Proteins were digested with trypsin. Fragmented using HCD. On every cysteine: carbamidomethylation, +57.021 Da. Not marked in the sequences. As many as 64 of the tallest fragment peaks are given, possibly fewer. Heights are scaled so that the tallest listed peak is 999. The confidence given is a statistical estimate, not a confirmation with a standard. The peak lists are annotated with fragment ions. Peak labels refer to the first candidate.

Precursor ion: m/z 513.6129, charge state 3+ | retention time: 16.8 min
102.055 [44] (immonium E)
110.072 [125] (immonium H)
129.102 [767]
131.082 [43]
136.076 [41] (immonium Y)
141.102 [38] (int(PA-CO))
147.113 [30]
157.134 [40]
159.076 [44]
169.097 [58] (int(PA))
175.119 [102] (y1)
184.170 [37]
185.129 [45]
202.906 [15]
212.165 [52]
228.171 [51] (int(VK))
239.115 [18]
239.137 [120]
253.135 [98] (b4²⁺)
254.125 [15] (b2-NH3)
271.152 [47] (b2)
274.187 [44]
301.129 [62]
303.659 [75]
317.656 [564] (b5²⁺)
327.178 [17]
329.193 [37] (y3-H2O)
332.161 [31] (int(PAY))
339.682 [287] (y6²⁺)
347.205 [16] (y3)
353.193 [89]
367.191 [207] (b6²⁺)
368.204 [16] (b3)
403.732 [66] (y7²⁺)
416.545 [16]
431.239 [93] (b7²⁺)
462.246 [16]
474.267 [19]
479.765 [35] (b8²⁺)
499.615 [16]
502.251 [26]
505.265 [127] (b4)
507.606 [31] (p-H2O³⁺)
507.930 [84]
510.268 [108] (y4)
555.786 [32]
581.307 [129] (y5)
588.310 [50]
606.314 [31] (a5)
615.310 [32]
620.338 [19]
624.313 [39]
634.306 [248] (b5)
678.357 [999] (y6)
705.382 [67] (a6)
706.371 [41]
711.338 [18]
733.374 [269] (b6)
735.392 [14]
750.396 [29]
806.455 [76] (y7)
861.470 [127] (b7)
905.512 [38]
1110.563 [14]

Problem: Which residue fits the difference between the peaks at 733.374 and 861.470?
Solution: Observed 128.096, residue mass 128.095, matched to lysine (K).

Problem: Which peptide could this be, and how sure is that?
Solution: RNPHEVKPAYATR (confident)

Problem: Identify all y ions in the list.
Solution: y1, y3, y4, y5, y6 and y7.